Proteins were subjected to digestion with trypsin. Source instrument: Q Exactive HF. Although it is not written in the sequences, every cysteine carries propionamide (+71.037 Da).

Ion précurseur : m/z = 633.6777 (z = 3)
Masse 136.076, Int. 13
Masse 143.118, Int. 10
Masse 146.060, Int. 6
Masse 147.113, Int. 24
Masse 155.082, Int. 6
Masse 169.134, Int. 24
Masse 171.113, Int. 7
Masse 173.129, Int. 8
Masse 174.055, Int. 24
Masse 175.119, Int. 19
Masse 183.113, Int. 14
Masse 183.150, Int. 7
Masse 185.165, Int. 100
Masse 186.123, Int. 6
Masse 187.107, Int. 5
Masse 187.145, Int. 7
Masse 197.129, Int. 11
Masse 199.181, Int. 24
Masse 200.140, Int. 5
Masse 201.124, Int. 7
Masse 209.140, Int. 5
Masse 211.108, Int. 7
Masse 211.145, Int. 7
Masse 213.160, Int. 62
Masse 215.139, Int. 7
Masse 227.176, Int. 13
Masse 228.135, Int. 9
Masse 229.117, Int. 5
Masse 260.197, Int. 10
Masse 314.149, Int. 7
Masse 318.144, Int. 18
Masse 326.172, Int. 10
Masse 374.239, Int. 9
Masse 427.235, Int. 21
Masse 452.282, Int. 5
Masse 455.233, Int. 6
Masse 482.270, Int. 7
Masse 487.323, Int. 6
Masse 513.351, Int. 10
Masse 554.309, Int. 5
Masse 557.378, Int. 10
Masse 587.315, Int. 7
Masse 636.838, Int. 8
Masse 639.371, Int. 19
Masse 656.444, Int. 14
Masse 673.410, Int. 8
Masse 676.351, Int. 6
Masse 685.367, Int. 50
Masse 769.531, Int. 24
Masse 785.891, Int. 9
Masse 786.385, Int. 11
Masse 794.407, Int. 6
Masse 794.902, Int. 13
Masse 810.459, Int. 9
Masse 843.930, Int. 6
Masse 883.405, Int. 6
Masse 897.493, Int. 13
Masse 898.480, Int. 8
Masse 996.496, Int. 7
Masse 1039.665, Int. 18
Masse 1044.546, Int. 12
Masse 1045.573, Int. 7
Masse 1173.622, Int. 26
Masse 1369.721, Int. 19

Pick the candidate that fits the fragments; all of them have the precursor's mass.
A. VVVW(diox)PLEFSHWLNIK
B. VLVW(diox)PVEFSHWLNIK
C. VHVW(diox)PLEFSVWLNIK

Option B, VLVW(diox)PVEFSHWLNIK. Matched fragment ions of the b and y series: 10 for A, 16 for B and 6 for C.

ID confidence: 0.90
Assignments:
- 147.113: y1
- 260.197: y2
- 374.239: y3
- 487.323: y4
- 673.410: y5
- 810.459: y6
- 897.493: y7
- 1044.546: y8
- 1173.622: y9
- 587.315: y9++
- 636.838: y10++
- 1369.721: y11
- 685.367: y11++
- 794.407: y12++
- 843.930: y13++
- 213.160: b2
- 676.351: y11-H2O++
- 785.891: y12-NH3++
- 185.165: a2
- 169.134: int. PV-CO
- 197.129: int. PV
- 200.140: int. LN-CO
- 201.124: int. VE-CO
- 211.108: int. VE-H2O
- 228.135: int. LN
- 229.117: int. VE
- 318.144: int. VW(diox)
- 326.172: int. PVE